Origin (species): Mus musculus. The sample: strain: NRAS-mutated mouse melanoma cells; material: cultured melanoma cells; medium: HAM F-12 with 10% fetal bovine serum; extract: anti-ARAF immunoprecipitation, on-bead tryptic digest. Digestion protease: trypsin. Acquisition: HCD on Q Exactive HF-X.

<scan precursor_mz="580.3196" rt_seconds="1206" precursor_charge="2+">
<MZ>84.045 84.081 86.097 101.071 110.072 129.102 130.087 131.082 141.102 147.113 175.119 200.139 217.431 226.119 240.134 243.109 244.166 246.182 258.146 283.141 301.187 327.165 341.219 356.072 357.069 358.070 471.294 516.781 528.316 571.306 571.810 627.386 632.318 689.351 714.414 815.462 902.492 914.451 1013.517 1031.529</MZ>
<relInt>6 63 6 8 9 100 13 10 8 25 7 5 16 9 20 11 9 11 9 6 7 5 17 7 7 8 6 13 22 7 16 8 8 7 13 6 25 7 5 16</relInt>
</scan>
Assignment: KESTSVGPQVK
How sure: high, 99%
Chemical formula: C49H86N14O18; Calculated mass: 1158.6245 Da; Precursor error: +0.2 ppm; Protein's organism: Mus musculus; Residues whose order the peaks leave open: P8-Q9
Peaks accounted for: 84.045 immonium E-H2O; 84.081 immonium K-NH3; 101.071 immonium Q; 129.102 y1-H2O+; 130.087 y1-NH3+; 147.113 y1+; 226.119 int. PQ; 240.134 b2-H2O+; 246.182 y2+; 258.146 b2+; 283.141 int. GPQ; 327.165 b3-H2O+; 471.294 y4+; 528.316 y5+; 571.306 prec-H2O++; 571.810 prec-NH3++; 627.386 y6+; 632.318 b6+; 689.351 b7+; 714.414 y7+; 815.462 y8+; 902.492 y9+; 914.451 b9+; 1013.517 b10+; 1031.529 y10+